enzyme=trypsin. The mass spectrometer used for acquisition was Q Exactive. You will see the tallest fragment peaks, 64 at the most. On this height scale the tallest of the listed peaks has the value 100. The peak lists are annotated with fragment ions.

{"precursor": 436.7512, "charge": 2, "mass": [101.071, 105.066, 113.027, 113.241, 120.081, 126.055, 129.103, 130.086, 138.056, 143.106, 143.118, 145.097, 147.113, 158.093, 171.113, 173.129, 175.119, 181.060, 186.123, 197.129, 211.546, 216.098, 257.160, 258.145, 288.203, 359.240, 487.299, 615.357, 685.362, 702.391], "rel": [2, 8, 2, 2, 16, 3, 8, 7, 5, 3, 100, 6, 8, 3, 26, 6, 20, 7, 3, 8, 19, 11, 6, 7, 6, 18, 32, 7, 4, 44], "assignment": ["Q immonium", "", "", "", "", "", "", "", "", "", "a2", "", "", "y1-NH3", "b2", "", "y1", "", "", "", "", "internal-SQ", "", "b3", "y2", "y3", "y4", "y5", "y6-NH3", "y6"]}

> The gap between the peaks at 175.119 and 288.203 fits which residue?
Observed 113.084, residue mass 113.084, matched to leucine or isoleucine (L/I).

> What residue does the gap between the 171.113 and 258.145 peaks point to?
Taking the difference yields 87.032, in agreement with serine (S), residue mass 87.032.

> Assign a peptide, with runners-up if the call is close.
* GLSQQALR | high, 99%

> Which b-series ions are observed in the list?
b2 and b3.

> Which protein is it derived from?
Putative sigma L-dependent transcriptional regulator YqiR (yqiR, P54529), residues 568 to 575.